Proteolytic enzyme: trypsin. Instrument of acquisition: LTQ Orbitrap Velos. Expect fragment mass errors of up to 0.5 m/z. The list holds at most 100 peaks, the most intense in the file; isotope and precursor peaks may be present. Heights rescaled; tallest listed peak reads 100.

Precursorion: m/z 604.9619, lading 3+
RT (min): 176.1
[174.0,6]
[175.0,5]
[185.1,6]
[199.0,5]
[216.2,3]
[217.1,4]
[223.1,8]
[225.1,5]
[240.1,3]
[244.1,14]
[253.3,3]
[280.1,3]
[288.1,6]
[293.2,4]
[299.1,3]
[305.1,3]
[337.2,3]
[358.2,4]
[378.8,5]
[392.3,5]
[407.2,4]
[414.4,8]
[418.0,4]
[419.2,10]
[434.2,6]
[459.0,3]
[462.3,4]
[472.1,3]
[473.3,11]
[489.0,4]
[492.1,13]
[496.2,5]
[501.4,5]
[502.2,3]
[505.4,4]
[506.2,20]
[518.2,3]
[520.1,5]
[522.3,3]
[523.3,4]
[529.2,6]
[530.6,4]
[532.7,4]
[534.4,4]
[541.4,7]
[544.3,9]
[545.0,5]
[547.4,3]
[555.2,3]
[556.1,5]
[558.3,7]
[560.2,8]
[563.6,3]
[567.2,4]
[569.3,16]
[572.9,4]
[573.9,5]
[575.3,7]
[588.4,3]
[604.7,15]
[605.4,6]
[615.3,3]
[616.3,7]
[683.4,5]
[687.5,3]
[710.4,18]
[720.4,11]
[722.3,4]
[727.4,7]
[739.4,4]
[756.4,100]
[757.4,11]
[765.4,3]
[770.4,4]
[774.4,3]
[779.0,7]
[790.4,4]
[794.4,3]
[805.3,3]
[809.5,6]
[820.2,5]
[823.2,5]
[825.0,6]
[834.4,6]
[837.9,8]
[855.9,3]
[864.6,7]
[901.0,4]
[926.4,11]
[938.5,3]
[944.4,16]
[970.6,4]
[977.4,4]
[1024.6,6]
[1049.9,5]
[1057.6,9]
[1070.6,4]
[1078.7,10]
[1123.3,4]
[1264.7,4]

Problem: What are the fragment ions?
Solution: 244.1 b2, 288.1 y2, 419.2 y3, 473.3 b4, 506.2 y4, 544.3 b5, 615.3 b6, 710.4 b7-H2O, 756.4 y6, 757.4 y6 isotope, 926.4 b9-H2O, 944.4 b9, 970.6 y8, 1057.6 b10

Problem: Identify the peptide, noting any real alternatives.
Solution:
* GWDNAALDTIYSSMLR | secure

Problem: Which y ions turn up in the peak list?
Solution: y2, y3, y4, y6 and y8.